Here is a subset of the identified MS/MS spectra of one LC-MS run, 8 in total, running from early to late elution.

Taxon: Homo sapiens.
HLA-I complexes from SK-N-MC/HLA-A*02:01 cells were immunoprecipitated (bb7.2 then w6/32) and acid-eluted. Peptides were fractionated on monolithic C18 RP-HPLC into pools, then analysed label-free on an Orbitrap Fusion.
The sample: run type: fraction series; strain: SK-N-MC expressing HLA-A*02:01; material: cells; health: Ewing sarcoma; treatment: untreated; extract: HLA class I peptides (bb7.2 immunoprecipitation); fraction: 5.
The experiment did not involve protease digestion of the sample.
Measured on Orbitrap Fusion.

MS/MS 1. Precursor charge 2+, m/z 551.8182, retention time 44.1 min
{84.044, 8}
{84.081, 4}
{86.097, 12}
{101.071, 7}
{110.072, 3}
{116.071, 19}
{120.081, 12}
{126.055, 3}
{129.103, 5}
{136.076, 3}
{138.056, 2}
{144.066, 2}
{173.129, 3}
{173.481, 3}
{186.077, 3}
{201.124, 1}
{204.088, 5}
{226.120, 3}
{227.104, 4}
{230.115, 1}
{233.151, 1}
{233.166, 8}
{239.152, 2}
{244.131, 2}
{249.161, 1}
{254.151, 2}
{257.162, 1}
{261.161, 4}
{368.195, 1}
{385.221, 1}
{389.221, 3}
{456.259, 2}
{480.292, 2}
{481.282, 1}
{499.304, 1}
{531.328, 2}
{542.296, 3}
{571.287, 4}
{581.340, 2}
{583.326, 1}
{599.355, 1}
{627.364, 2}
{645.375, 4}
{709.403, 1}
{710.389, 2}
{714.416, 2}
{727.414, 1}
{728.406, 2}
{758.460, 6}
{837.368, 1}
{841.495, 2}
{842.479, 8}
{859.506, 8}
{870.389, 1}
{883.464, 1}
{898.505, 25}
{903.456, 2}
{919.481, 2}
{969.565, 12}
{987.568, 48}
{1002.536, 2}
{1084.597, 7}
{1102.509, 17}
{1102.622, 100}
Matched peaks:
- 116.071: y_1 +P
- 244.131: y_2 +Q
- 714.416: y_6
- 842.479: y_7 +Q
- 261.161: b_2 +FL
- 389.221: b_3 +Q
- 645.375: b_5 +KQ
- 758.460: b_6 +L
- 859.506: b_7 +T
- 987.568: b_8 +Q
- 226.120: y_2-H2O
- 227.104: y_2-NH3
- 499.304: b_4-H2O
- 627.364: b_5-H2O
- 841.495: b_7-H2O
- 969.565: b_8-H2O
- 233.166: a_2
- 385.221: internal-QKQ
- 84.044: Q-NH3 immonium
- 84.081: K-NH3 immonium
- 86.097: L/I immonium
- 101.071: Q immonium
- 120.081: F immonium
Sequence: FLQKQLTQP, 0.99
Mods: none | Bonds covered: 6 of 8 | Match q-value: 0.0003

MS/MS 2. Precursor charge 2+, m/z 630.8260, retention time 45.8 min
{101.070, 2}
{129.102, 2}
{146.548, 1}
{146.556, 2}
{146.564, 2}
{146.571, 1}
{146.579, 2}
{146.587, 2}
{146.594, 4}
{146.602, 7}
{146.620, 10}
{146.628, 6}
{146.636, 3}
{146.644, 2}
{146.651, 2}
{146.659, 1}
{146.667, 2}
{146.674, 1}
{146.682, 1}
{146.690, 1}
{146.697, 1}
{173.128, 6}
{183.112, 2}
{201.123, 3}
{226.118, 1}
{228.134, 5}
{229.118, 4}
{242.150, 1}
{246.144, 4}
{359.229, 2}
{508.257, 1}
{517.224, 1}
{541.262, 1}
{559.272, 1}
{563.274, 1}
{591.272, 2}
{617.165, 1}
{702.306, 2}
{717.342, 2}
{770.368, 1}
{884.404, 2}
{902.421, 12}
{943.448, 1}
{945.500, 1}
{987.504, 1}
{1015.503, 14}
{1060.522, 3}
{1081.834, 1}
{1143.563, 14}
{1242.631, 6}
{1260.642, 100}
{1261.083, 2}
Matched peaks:
- 246.144: y_2 +QV
- 359.229: y_3 +I
- 945.500: y_9
- 1060.522: y_10 +D
- 201.123: b_2 +SL
- 559.272: b_5 +DKD
- 717.342: b_7 +GT
- 902.421: b_9 +GQ
- 1015.503: b_10 +I
- 508.257: b_10++
- 1143.563: b_11 +Q
- 228.134: y_2-H2O
- 229.118: y_2-NH3
- 183.112: b_2-H2O
- 541.262: b_5-H2O
- 884.404: b_9-H2O
- 563.274: b_11-H2O++
- 173.128: a_2
- 987.504: a_10
- 1260.642: precursor
- 101.070: Q immonium
Sequence: SLDKDGTGQIQV, 0.99
Mods: none | Bonds covered: 7 of 11 | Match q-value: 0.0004

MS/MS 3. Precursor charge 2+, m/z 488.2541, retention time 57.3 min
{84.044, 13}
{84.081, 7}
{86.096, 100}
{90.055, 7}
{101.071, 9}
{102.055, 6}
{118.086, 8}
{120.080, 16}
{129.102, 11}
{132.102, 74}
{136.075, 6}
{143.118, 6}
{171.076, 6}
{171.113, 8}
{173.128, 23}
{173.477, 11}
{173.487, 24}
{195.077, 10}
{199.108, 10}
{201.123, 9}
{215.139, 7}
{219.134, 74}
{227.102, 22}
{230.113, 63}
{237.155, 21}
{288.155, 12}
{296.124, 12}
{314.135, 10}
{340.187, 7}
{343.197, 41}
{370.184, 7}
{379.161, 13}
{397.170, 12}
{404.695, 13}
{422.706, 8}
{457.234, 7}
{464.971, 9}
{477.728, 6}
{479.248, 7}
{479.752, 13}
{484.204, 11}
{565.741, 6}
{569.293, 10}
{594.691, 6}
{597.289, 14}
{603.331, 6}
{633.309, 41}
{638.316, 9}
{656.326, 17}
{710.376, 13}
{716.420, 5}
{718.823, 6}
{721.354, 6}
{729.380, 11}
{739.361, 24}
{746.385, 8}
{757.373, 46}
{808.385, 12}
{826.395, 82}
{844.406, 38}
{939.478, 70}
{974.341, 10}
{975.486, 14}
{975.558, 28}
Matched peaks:
- 132.102: y_1 +L
- 219.134: y_2 +S
- 633.309: y_6
- 746.385: y_7 +L
- 230.113: b_2 +TQ
- 343.197: b_3 +L
- 569.293: b_5 +PE
- 656.326: b_6 +S
- 757.373: b_7 +T
- 844.406: b_8 +S
- 201.123: y_2-H2O
- 638.316: b_6-H2O
- 739.361: b_7-H2O
- 826.395: b_8-H2O
- 729.380: a_7
- 479.248: precursor-H2O++
- 199.108: internal-PE-CO
- 227.102: internal-PE
- 296.124: internal-PES-H2O
- 314.135: internal-PES
- 340.187: internal-LPE
- 84.044: E-H2O immonium
- 86.096: L/I immonium
- 101.071: Q immonium
- 102.055: E immonium
Sequence: TQLPESTSL, 0.99
Mods: none | Bonds covered: 6 of 8 | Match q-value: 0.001

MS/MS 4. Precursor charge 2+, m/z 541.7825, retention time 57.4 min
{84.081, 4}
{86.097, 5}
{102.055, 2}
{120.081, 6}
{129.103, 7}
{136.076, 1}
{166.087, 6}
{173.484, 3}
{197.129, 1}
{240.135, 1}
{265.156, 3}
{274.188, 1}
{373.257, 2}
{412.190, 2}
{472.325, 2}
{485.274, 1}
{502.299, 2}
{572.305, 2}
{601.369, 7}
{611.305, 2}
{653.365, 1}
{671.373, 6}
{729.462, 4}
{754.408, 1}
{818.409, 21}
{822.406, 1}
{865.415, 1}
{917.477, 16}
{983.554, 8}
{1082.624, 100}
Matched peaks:
- 166.087: y_1 +F
- 265.156: y_2 +V
- 412.190: y_3 +M(ox)
- 485.274: b_4
- 572.305: b_5 +S
- 671.373: b_6 +V
- 818.409: b_7 +M(ox)
- 917.477: b_8 +V
- 653.365: b_6-H2O
- 754.408: b_7-CH4SO
- 84.081: K-NH3 immonium
- 86.097: L/I immonium
- 102.055: E immonium
- 120.081: F immonium
Sequence: KLNESVM(ox)VF, 0.99
Mods: oxidation on M7 | Bonds covered: 5 of 8 | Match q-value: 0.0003

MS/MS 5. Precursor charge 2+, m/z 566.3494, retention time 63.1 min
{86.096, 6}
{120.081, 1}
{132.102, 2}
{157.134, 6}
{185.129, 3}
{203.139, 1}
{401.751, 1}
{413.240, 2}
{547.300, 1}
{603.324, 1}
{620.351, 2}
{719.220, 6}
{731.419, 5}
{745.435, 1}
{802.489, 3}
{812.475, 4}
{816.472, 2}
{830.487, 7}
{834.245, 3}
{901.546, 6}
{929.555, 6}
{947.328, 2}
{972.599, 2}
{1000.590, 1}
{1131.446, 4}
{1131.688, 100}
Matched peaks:
- 132.102: y_1 +L
- 203.139: y_2 +A
- 185.129: b_2 +AL
- 603.324: b_5 +FRD
- 731.419: b_6 +K
- 830.487: b_7 +V
- 929.555: b_8 +V
- 1000.590: b_9 +A
- 812.475: b_7-H2O
- 157.134: a_2
- 802.489: a_7
- 972.599: a_9
- 1131.688: precursor
- 547.300: internal-FRDK
- 86.096: L/I immonium
- 120.081: F immonium
Sequence: ALFRDKVVAL, 0.99
Mods: none | Bonds covered: 6 of 9 | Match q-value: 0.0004

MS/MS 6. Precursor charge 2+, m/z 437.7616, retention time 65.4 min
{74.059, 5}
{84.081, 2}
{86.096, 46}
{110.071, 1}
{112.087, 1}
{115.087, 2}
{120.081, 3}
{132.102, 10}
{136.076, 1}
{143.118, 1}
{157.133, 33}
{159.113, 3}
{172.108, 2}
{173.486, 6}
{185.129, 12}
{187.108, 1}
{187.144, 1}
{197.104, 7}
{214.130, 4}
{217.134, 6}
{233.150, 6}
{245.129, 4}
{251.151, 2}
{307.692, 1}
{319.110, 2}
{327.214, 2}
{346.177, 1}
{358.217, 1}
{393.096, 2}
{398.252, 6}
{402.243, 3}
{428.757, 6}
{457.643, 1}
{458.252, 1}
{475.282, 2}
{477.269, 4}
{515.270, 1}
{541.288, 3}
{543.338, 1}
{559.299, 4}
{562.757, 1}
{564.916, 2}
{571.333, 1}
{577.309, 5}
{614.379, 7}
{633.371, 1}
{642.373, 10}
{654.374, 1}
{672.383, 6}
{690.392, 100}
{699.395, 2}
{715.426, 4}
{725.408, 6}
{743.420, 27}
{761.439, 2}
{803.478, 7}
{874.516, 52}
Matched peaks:
- 132.102: y_1 +L
- 233.150: y_2 +T
- 477.269: y_4 +PF
- 633.371: y_5 +R
- 690.392: y_6 +G
- 803.478: y_7 +L
- 402.243: y_7++
- 185.129: b_2 +AL
- 398.252: b_4 +GR
- 642.373: b_6 +PF
- 743.420: b_7 +T
- 672.383: y_6-H2O
- 725.408: b_7-H2O
- 157.133: a_2
- 614.379: a_6
- 715.426: a_7
- 428.757: precursor-H2O++
- 874.516: precursor
- 214.130: internal-GR
- 217.134: internal-PF-CO
- 245.129: internal-PF
- 327.214: internal-LGR
- 346.177: internal-PFT
- 458.252: internal-GRPF
- 74.059: T immonium
- 86.096: L/I immonium
- 112.087: R-NH3 immonium
- 120.081: F immonium
Sequence: ALGRPFTL, 0.99
Mods: none | Bonds covered: 6 of 7 | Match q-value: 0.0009

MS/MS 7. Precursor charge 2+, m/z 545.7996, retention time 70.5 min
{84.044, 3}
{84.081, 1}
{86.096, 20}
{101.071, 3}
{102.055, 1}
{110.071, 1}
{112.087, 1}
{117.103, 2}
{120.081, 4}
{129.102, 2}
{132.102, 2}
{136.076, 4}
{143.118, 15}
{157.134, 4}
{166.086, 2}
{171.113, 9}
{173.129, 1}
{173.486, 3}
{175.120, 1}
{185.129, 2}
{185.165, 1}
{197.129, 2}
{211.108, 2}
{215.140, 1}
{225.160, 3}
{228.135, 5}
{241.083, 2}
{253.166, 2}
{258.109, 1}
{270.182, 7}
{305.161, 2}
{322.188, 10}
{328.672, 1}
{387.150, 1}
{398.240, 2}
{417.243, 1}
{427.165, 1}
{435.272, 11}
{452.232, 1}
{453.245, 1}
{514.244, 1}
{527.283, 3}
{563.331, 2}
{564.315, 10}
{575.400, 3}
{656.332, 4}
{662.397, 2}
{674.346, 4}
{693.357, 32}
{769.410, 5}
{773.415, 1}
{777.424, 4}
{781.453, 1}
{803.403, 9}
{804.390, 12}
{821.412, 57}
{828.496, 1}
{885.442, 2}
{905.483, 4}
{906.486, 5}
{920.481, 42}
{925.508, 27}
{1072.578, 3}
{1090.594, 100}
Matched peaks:
- 166.086: y_1 +F
- 322.188: y_2 +R
- 435.272: y_3 +I
- 564.315: y_4 +E
- 693.357: y_5 +E
- 821.412: y_6 +Q
- 920.481: y_7 +V
- 171.113: b_2 +GL
- 270.182: b_3 +V
- 398.240: b_4 +Q
- 527.283: b_5 +E
- 656.332: b_6 +E
- 769.410: b_7 +I
- 925.508: b_8 +R
- 305.161: y_2-NH3
- 803.403: y_6-H2O
- 804.390: y_6-NH3
- 452.232: y_7-NH3++
- 143.118: a_2
- 1090.594: precursor
- 228.135: internal-VQ
- 258.109: internal-QE
- 387.150: internal-QEE
- 84.044: E-H2O immonium
- 86.096: L/I immonium
- 101.071: Q immonium
- 102.055: E immonium
- 112.087: R-NH3 immonium
- 120.081: F immonium
Sequence: GLVQEEIRF, 0.99
Mods: none | Bonds covered: 7 of 8 | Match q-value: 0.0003
Likely co-fragmented peptide: ALQDVQIRF, charge 2, m/z 545.31; its peaks: b_2 185.129, y_4 563.331, y_5 662.397, y_6 777.424, y_7 905.483

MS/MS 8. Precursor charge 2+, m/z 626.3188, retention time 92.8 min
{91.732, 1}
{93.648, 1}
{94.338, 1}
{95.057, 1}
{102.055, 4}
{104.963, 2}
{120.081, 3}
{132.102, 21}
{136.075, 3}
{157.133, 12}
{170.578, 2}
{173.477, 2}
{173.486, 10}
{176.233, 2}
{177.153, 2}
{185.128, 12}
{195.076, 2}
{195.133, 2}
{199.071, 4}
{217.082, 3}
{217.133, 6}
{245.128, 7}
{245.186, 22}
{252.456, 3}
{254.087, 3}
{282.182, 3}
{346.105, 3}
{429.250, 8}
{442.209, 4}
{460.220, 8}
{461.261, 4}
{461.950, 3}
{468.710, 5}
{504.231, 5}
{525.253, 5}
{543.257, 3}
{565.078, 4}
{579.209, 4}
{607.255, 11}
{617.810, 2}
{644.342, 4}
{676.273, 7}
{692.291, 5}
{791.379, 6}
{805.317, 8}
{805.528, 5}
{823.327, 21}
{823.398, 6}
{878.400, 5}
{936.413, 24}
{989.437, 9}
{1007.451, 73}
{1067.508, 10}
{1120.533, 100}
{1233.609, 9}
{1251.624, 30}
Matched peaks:
- 132.102: y_1 +L
- 245.186: y_2 +L
- 461.261: y_4 +SE
- 823.398: y_7 +SQM(ox)
- 1067.508: y_9 +PF
- 185.128: b_2 +AL
- 282.182: b_3 +P
- 429.250: b_4 +F
- 644.342: b_6 +SQ
- 791.379: b_7 +M(ox)
- 878.400: b_8 +S
- 1007.451: b_9 +E
- 1120.533: b_10 +L
- 989.437: b_9-H2O
- 157.133: a_2
- 617.810: precursor-NH3++
- 1251.624: precursor
- 199.071: internal-SE-H2O
- 217.082: internal-SE
- 217.133: internal-PF-CO
- 245.128: internal-PF
- 460.220: internal-PFSQ
- 607.255: internal-PFSQM(ox)
- 102.055: E immonium
- 120.081: F immonium
Sequence: ALPFSQM(ox)SELL, 0.99
Mods: oxidation on M7 | Bonds covered: 8 of 10 | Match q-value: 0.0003